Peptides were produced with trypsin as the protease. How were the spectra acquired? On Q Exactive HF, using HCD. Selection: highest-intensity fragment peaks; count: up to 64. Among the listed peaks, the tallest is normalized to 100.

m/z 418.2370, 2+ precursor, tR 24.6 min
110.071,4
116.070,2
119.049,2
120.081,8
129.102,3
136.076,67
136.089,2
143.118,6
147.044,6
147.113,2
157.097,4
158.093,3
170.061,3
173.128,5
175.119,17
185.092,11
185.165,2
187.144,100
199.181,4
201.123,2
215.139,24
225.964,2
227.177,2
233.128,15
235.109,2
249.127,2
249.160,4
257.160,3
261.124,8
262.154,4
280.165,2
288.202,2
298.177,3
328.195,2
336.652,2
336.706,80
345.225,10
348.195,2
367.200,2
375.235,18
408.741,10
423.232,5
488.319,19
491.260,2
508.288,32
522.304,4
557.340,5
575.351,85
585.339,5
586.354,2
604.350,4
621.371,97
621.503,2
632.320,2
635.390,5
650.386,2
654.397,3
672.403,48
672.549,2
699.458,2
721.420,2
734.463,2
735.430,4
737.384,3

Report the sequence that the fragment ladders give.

The precursor ion (m/z 418.2370, charge 2+) has a neutral mass of 834.459 Da.

Reading from the C-terminal end, the y series starts at water plus a proton (19.018):
y1 175.119: +156.101 = R
y2 262.154: +87.035 = S
y3 375.235: +113.081 = L/I
y4 488.319: +113.084 = L/I
y5 575.351: +87.032 = S
y6 672.403: +97.052 = P
Step from the last y ion to MH+: 163.06 = Y

Result: YPSILSR, 834.460 Da (calculated). The ladders do not distinguish L from I.

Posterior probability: 99%
Labelled peaks:
  575.35 y(5)+
  336.71 y(6)++
  136.08 imm(Y)
  672.40 y(6)+
  488.32 y(4)+
  375.24 y(3)+
  175.12 y(1)+
  233.13 a(2)+
  185.09 internal-PS
  261.12 b(2)+
  173.13 internal-SI-CO
  557.34 y(5)-H2O+
  199.18 internal-IL-CO
  262.15 y(2)+
  157.10 internal-PS-CO
  158.09 y(1)-NH3+
  654.40 y(6)-H2O+
  298.18 internal-PSI
  201.12 internal-SI
  280.17 internal-PSI-H2O
  328.20 y(6)-NH3++
  227.18 internal-IL